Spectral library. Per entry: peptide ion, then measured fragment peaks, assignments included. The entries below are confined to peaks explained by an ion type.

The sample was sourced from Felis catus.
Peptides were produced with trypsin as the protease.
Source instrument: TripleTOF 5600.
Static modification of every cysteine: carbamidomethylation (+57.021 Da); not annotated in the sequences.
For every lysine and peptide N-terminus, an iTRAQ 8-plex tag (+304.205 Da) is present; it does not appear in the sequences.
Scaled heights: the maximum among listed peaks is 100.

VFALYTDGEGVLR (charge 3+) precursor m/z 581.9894
136.075[99] imm(Y)
158.091[10] y1-17
175.122[40] y1
244.091[10] internal-GEG
271.171[14] y2-17
305.213[22] whole tag
404.275[87] b1
444.296[45] y4
523.355[16] a2
551.345[73] b2
594.385[12] a3
612.336[13] y6-18
622.373[100] b3
630.363[83] y6
735.463[22] b4
745.380[19] y7
828.411[11] y8-18
846.441[46] y8
991.498[15] y9-18
1009.487[17] y9
Match probability: 0.99

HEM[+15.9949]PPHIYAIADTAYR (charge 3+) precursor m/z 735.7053
110.068[36] imm(H)
136.073[22] imm(Y)
175.118[45] y1
359.674[33] b3^2
414.276[21] a1
442.270[25] b1
510.268[27] y4
511.260[50] internal-PHIY
571.304[33] b2
654.347[41] b3-64
696.318[33] y6
809.401[37] y7
880.457[100] y8
1043.510[94] y9
1049.494[34] b6
1156.596[80] y10
1293.642[39] y11
1390.720[25] y12
Match probability: 0.99

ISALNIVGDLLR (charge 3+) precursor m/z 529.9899
158.093[21] y1-17
175.119[46] y1
271.178[34] y2-17
286.138[16] internal-GDL
390.300[22] a1
401.290[88] y3
418.296[63] b1
487.314[69] b2-18
505.323[54] b2
548.362[19] a3
558.363[35] b3-18
573.326[100] y5
576.366[79] b3
672.406[98] y6
689.448[22] b4
785.484[23] y7
803.502[64] b5
899.518[17] y8
Match probability: 0.99

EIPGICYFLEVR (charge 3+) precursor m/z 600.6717
136.076[37] imm(Y)
158.094[20] y1-17
175.119[23] y1
274.190[18] y2
305.212[31] whole tag
406.262[16] a1
434.249[100] b1
516.305[20] y4
519.347[18] a2
547.339[38] b2
663.391[33] y5
701.417[15] b4
826.460[22] y6
986.487[21] y7
Match probability: 0.99